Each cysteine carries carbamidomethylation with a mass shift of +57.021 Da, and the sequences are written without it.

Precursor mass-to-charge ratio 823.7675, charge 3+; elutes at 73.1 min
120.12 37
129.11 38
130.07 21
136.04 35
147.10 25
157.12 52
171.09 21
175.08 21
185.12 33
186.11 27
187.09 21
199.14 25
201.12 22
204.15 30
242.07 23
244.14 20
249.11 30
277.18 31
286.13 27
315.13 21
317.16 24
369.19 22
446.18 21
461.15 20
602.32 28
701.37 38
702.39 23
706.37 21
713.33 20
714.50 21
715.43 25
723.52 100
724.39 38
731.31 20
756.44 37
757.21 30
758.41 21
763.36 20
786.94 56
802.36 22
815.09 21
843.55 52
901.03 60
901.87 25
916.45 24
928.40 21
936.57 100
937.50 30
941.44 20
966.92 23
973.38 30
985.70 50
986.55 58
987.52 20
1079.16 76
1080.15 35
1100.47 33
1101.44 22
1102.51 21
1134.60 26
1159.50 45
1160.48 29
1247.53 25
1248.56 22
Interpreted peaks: 129.11 y1-H2O+, 147.10 y1+, 157.12 a2+, 185.12 b2+, 204.15 y2+, 317.16 y3+, 446.18 y4+, 701.37 y14++, 713.33 y7-H2O+, 731.31 y7+, 786.94 y16++, 843.55 y17++, 901.03 y18++, 916.45 y9+, 936.57 y19++, 973.38 y10+, 985.70 y20++, 1079.16 y22++, 1159.50 y12+, 1160.48 y12+ 13C
Match: ALQGEVADLGDQLGEGGKSVVELGK (secure, 99%)
Molecular formula: C105H177N29O39; Calculated monoisotopic mass: 2468.2758 Da; Precursor mass error: +2.0 ppm; Cleavages seen: 16 of 24; Measured neutral mass: 2468.281 Da; Stretches of unproven order: A1-L2, G4-E5, G10-D11, Q12-L13, G14-E15, G17-K18, S19-V21

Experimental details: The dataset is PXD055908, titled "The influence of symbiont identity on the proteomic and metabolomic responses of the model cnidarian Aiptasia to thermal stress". Source organism: Exaiptasia diaphana. The sample: material: host tissue fraction (symbionts removed). The digestion used trypsin. Peptides were fragmented with HCD and the spectra were recorded on Orbitrap Fusion Lumos. Fragment tolerance: 0.5 m/z.